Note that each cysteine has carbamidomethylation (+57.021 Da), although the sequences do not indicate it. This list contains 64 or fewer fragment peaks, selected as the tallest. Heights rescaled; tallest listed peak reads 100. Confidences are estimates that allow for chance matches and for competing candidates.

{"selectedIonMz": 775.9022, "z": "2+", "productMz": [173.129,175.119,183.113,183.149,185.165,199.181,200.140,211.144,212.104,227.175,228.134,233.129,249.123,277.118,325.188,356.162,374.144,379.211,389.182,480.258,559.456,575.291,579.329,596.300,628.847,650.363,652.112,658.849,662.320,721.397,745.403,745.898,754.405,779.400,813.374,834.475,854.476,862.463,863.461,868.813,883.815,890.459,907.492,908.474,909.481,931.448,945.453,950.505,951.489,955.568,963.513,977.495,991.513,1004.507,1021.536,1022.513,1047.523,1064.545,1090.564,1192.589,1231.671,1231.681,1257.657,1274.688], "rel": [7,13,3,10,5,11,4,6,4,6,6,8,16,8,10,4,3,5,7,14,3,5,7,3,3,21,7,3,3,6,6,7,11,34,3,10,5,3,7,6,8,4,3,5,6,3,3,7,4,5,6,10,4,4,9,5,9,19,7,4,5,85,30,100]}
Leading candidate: EFPLNK[Carbamyl]EAVTGFR
Estimated probability: 90%
Molecular formula: C70H107N19O21 | Calculated mass: 1549.7889 Da | Share of listed intensity explained: 50% | Bonds covered: 9 of 12 | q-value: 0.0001 | Measured neutral mass: 1549.790 Da
Identified fragments: y1 (175.119), PL-CO internal (183.149), LN-CO internal (200.140), PL internal (211.144), LN internal (228.134), a2 (249.123), b2 (277.118), PLN internal (325.188), b3-H2O (356.162), y3 (379.211), y4 (480.258), y5 (579.329), y11-H2O²⁺ (628.847), y6 (650.363), y7 (779.400), y8 (950.505), y9-NH3 (1047.523), y9 (1064.545), y11-NH3 (1257.657), y11 (1274.688)

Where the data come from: Sample origin: Pseudomonas aeruginosa BWHPSA046. Recorded for this sample: strain: PAO1; material: total cell lysate; extract: streptavidin enrichment of desthiobiotin-clicked proteins. enzyme=trypsin. MS used: Q Exactive Plus. Note that fragments of known charge are reported as if singly charged.